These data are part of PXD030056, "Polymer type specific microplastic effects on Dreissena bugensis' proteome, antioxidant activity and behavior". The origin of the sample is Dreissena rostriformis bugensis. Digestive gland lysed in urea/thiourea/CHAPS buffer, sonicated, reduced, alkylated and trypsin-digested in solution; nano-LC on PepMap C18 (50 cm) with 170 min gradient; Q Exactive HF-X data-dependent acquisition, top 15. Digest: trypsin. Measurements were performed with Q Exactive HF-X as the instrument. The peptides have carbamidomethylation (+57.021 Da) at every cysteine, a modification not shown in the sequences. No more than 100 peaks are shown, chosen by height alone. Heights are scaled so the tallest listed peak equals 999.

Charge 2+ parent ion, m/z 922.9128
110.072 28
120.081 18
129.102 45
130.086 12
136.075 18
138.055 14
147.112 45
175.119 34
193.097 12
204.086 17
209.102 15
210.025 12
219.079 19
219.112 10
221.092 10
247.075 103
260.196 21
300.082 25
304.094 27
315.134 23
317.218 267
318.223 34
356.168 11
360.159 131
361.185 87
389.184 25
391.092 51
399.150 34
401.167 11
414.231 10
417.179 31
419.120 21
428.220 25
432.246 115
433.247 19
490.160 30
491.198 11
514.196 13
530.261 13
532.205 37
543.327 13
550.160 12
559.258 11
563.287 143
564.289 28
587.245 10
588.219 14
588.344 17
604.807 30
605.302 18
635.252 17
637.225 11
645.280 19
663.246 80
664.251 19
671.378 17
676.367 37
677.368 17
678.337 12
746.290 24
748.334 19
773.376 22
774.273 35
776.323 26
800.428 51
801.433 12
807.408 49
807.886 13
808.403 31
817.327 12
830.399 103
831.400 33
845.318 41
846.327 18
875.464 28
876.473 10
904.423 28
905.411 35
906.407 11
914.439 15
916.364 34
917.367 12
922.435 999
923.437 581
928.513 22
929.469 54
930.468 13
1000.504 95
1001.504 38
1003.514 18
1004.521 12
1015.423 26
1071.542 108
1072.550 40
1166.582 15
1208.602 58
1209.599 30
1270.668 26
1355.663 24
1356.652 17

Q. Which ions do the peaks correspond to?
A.
- imm(H), 110.072
- imm(F), 120.081
- y1, 175.119
- y3, 361.185
- b3, 391.092
- b4, 490.160
- y12++, 604.807
- b5, 637.225
- y13++, 678.337
- y7, 773.376
- y15++, 807.886
- a7, 817.327
- y8, 830.399
- y8 iso1, 831.400
- b7, 845.318
- b7 iso1, 846.327
- b8, 916.364
- b8 iso1, 917.367
- y9, 929.469
- y9 iso1, 930.468
- y10, 1000.504
- y10 iso1, 1001.504
- b9, 1015.423
- y11, 1071.542
- y11 iso1, 1072.550
- y12, 1208.602
- y12 iso1, 1209.599
- y13, 1355.663

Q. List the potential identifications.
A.
1) DDCVFHAAVGPISDGER (99%)
Looks chimeric with: FAENINDIKPDLVNSR, charge 2, m/z 922.98; its peaks: b2 219.112, y5 588.344, y7 800.428, y8 928.513, y11 1270.668